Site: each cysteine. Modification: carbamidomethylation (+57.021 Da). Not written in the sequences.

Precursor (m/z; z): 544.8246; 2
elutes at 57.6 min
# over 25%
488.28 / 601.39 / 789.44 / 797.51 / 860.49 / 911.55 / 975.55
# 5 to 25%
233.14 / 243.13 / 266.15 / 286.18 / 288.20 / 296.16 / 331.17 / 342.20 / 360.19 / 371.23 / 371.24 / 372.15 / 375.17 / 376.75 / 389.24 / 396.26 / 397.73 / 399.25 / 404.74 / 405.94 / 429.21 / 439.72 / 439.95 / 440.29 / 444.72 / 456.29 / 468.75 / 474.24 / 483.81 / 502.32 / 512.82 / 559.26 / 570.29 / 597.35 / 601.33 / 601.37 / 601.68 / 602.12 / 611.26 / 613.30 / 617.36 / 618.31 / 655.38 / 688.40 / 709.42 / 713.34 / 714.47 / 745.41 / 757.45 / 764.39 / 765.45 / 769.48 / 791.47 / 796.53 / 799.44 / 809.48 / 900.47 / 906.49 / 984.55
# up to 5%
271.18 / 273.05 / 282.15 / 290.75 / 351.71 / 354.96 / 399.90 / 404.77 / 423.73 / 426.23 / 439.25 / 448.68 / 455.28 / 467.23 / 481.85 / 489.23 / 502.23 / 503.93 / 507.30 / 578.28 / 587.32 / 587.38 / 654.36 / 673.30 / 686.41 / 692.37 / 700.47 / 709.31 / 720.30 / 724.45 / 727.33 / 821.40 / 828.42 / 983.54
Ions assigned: 389.24 y3, 502.32 y4, 601.39 y5, 714.47 y6, 975.55 y8, 488.28 y8^2+, 375.17 b3, 587.32 b5, 371.23 y3-H2O, 797.51 y7-CH4SO, 911.55 y8-CH4SO, 570.29 b5-NH3, 765.45 b7-CH4SO, 512.82 precursor-CH4SO^2+
Potential peptides:
- INM[Oxidation]LVIELK | very high
PTMs: oxidation on M3 | Molecular formula: C49H89N11O14S | Calculated mass: 1087.6311 Da | Intensity explained: 29% | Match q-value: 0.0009 | Protein match: Cytoplasmic dynein 1 heavy chain 1 (DYNC1H1, E1BDX8) | Observed mass: 1087.635 Da

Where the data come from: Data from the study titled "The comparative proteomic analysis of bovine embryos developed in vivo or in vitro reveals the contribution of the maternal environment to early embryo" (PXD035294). The sample was sourced from Bos taurus. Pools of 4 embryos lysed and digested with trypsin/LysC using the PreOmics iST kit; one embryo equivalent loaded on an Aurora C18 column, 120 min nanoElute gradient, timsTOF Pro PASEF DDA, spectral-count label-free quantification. The proteins underwent trypsin digestion. The spectra were recorded on timsTOF.